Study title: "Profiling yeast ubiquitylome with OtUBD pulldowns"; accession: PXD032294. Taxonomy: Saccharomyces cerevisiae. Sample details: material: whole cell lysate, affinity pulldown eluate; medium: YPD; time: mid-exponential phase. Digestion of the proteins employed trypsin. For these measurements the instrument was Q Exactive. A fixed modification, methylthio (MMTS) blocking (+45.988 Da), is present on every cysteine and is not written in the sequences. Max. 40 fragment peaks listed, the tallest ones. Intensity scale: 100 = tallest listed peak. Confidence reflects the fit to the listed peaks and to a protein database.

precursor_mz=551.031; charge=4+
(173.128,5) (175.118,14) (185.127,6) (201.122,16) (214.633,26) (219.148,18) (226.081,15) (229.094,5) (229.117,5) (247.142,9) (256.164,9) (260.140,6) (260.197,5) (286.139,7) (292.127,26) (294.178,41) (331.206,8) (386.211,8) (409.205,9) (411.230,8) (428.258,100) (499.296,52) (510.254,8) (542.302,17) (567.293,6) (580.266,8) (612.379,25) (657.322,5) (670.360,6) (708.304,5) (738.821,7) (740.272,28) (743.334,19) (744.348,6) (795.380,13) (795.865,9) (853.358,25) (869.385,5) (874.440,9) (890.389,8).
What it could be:
  MKHGTYDKLDDDGLIAPGVR (confidence 90%)
Modifications: none; Intensity explained: 48%; Bond coverage: 8 of 19; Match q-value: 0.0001; Protein: DNA-directed RNA polymerase II subunit RPB2 (RPB2, P08518); Neutral mass: 2200.095 Da
Peak annotations:
y4 428.26
y5 499.30
y4^2 214.63
y6 612.38
int LD-28 201.12
y1 175.12
y16^2 874.44
y3 331.21
y4-17 411.23
b13^2 738.82
int DGL 286.14
int IA 185.13
b2 260.14
int LD 229.12